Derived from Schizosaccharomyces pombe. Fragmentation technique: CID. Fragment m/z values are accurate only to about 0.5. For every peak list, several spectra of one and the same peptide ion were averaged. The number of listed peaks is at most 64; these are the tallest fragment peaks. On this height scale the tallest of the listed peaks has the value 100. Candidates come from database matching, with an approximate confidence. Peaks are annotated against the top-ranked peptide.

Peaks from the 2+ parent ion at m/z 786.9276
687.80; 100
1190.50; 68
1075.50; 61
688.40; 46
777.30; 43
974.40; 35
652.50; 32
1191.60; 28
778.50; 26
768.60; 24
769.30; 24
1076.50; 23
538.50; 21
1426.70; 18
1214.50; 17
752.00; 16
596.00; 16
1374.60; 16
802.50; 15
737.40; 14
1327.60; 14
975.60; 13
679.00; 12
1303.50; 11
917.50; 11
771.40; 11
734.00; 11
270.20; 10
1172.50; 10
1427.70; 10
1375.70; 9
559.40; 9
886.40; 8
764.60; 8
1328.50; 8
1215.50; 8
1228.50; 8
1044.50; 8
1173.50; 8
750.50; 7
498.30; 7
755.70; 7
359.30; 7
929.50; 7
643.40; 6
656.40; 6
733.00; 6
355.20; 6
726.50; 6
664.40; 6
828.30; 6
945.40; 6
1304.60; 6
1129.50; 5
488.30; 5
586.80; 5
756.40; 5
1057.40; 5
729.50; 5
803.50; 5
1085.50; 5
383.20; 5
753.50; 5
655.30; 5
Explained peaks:
  270.20 b3
  355.20 a4
  359.30 y3
  383.20 b4
  488.30 y4
  498.30 b5
  538.50 y10^2
  559.40 y5
  586.80 y11-H2O^2
  596.00 y11^2
  643.40 y12-H2O^2
  652.50 y12^2
  656.40 b7
  664.40 b13^2
  679.00 y13-H2O^2
  687.80 y13^2
  737.40 y14^2
  771.40 b8
  802.50 y7
  803.50 y7 isotope
  886.40 b9
  917.50 y8
  974.40 y9
  975.60 y9 isotope
  1075.50 y10
  1076.50 y10 isotope
  1085.50 b11
  1172.50 y11-H2O
  1190.50 y11
  1191.60 y11 isotope
  1214.50 b12
  1215.50 b12 isotope
  1303.50 y12
  1304.60 y12 isotope
  1327.60 b13
  1328.50 b13 isotope
  1374.60 y13
  1375.70 y13 isotope
  1426.70 b14
  1427.70 b14 isotope
Rank 1: VVAIDTGDDKAELVK 0.99
Monoisotopic mass: 1571.8407 Da
Share of listed intensity explained: 70%
Protein: Alcohol dehydrogenase (adh1, P00332)